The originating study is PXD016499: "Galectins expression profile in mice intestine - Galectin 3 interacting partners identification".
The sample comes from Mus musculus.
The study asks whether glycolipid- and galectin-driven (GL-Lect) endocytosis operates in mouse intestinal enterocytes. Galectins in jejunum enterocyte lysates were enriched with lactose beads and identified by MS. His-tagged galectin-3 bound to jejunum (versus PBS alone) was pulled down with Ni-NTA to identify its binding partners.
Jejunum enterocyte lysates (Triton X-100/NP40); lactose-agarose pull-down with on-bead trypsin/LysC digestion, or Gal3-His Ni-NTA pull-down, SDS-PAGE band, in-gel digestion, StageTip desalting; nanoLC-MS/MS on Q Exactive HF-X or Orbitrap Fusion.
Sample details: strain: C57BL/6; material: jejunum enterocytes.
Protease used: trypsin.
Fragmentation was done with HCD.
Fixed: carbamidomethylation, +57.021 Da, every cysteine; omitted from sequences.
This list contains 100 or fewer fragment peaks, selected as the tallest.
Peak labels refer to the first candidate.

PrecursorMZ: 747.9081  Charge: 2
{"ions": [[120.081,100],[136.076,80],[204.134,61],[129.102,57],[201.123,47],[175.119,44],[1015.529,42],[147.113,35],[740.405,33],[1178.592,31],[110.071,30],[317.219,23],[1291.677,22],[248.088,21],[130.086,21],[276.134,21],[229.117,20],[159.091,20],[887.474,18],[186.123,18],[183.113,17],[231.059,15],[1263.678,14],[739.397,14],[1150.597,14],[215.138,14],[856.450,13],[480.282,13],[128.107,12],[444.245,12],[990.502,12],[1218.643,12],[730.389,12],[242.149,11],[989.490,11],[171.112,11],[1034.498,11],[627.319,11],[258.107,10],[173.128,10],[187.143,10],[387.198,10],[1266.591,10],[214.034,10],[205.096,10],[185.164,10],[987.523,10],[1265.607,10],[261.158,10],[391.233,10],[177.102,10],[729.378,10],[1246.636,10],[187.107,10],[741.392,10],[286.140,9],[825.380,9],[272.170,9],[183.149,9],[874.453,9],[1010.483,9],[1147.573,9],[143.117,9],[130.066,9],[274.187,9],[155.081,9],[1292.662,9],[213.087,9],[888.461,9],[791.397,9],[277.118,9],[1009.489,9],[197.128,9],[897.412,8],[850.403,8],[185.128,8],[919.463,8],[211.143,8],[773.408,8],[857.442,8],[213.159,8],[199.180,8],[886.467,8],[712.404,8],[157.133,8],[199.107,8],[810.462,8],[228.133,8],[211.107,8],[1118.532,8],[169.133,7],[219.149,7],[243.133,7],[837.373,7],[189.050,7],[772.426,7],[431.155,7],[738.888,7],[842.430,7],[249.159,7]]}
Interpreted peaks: 147.113 y1 +K | 204.134 y2 +G | 317.219 y3 +I | 480.282 y4 +Y | 627.319 b5 | 740.405 b6 +I | 887.474 b7 +F | 444.245 b7^2+ | 1015.529 b8 +Q | 1178.592 b9 +Y | 1291.677 b10 +I | 129.102 y1-18 | 130.086 y1-17 | 186.123 y2-18 | 187.107 y2-17 | 712.404 a6 | 1150.597 a9 | 1263.678 a10 | 739.397 parent-17^2+ | 120.081 imm. F | 136.076 imm. Y
Interpretation: [+42.0106]-RSNLNIFQYIGK
Chance of being right: 55%
Runners-up: other (45%)
Observed mass: 1493.802 Da